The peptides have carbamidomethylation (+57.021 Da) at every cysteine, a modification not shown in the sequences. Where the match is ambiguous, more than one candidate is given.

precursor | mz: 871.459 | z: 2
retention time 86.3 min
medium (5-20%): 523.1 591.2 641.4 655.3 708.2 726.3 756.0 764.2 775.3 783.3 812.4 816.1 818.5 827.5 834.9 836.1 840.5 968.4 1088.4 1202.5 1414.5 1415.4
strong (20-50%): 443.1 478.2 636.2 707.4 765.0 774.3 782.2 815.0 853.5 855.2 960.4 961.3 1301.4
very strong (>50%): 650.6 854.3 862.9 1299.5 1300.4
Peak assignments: 774.3 y7, 960.4 y8, 1088.4 y10, 1202.5 y11, 1299.5 y12, 650.6 y12(2+), 1414.5 y13, 815.0 y15(2+), 443.1 b4, 782.2 b8, 968.4 b9, 523.1 b5-17, 636.2 b6-18, 764.2 b8-18 or y14(2+), 775.3 y7 M+1, 783.3 b8 M+1, 961.3 y8 M+1, 1300.4 y12 M+1, 1415.4 y13 M+1
Candidates, best first:
  ITLDPNGAWSLNEAIK - 99%
Modifications: none
Bond coverage: 7 of 15
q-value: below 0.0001
Observed mass: 1740.903 Da

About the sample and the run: The sample under study is from Escherichia coli. Conditions of this sample: method: C18 nanoLC, Orbitrap Fusion Lumos, positive mode, DDA CID. The digestion used trypsin. Fragmentation | CID. Fragment masses are of low resolution, good to about 0.5 m/z.